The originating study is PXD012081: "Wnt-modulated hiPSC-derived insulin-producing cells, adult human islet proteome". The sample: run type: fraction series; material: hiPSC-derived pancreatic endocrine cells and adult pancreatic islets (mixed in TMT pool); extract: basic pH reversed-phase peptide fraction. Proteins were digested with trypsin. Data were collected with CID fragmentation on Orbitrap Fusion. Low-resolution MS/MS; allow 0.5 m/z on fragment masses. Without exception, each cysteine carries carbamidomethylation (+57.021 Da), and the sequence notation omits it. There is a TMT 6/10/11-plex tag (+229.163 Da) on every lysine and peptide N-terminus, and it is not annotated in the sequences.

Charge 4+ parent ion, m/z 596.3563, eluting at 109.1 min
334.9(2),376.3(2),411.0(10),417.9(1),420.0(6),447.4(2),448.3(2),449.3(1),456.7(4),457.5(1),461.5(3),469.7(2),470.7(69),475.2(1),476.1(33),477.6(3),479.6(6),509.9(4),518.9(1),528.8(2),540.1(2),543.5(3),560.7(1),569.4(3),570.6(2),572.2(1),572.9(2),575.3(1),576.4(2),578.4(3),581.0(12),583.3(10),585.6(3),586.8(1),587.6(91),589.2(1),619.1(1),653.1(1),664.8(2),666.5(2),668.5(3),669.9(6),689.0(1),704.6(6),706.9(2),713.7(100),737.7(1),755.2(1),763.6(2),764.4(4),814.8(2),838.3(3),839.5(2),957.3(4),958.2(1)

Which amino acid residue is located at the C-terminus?
Lysine, symbol K.

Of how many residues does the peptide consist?
A total of 15 residues.

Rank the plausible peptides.
LLIVSTTPYSEKDTK
Probability: 0.99

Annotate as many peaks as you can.
713.7 y8(2+), 476.1 y8(3+), 583.3 y6(2+), 479.6 b7(2+), 668.5 b4, 569.4 b3, 376.3 y1, 540.1 y5(2+)